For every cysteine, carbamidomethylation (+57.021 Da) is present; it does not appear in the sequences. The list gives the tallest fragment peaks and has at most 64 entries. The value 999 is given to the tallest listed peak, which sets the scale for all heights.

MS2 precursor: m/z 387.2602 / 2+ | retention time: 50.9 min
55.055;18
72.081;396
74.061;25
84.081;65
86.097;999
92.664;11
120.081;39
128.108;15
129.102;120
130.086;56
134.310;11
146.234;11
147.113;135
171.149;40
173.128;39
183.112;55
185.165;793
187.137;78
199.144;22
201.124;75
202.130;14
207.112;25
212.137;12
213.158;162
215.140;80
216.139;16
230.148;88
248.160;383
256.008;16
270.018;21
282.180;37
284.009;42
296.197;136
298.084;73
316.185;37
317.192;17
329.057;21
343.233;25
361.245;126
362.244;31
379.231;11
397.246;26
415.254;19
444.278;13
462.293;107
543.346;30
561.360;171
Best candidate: LVVTLTK (0.90)
Mods: none; Elemental formula: C36H68N8O10; Calculated mass: 772.5058 Da; Precursor mass error: +0.0 ppm; Protein match: Pyruvate kinase (pyk, A0A0H2ZQE0); Position in protein: 402-408; Observed mass: 772.506 Da; Residues whose order the peaks leave open: L1-V2
Fragment annotation:
- y1, 147.113
- y2, 248.160
- y3, 361.245
- y4, 462.293
- y5, 561.360
- b2, 213.158
- y1-H2O, 129.102
- y1-NH3, 130.086
- y2-H2O, 230.148
- y3-H2O, 343.233
- y4-H2O, 444.278
- y5-H2O, 543.346
- a2, 185.165
- VV-CO internal, 171.149
- VT-CO internal, 173.128
- VT-H2O internal, 183.112
- VV internal, 199.144
- VT internal, 201.124
- TL internal, 215.140
- TLT internal, 316.185
- VTLT internal, 415.254
- Imm-V, 72.081
- Imm-T, 74.061
- Imm-K-NH3, 84.081
- Imm-L/I, 86.097

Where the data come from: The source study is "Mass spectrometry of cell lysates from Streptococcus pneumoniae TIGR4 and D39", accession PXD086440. Organisms in this study: Streptococcus pneumoniae TIGR4 and Streptococcus pneumoniae D39. Proteins were proteolysed with trypsin. Instrument of acquisition: Q Exactive HF.